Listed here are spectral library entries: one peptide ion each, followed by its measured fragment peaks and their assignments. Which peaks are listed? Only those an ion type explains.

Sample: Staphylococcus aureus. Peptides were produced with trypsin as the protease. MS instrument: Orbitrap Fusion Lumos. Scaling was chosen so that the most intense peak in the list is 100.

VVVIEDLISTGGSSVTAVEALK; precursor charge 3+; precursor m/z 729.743
(129.101 5) (y1-18)
(130.086 4) (y1-17)
(147.113 8) (y1)
(171.149 58) (a2)
(185.164 11) (VI-28 internal)
(199.144 58) (b2)
(201.124 7) (IS internal)
(213.159 12) (VI internal)
(227.175 4) (LI internal)
(229.119 5) (DL internal)
(243.134 6) (IE internal)
(245.077 4) (ED internal)
(260.196 7) (y2)
(298.212 35) (b3)
(300.156 9) (AVE internal)
(331.234 14) (y3)
(342.202 9) (VIE internal)
(358.160 31) (IED internal)
(441.270 10) (VVIE internal)
(443.249 6) (y4-17)
(457.228 24) (VIED internal)
(460.275 23) (y4)
(471.243 20) (IEDL internal)
(559.346 17) (y5)
(630.383 24) (y6)
(655.368 30) (b6)
(731.430 100) (y7)
(768.450 39) (b7)
(830.495 42) (y8)
(881.529 7) (b8)
(917.526 39) (y9)
(1004.566 20) (y10)
(1061.585 34) (y11)
(1118.607 68) (y12)
(1219.646 21) (y13)
(1288.666 12) (y14-18)
(1306.692 64) (y14)
Posterior probability: 99%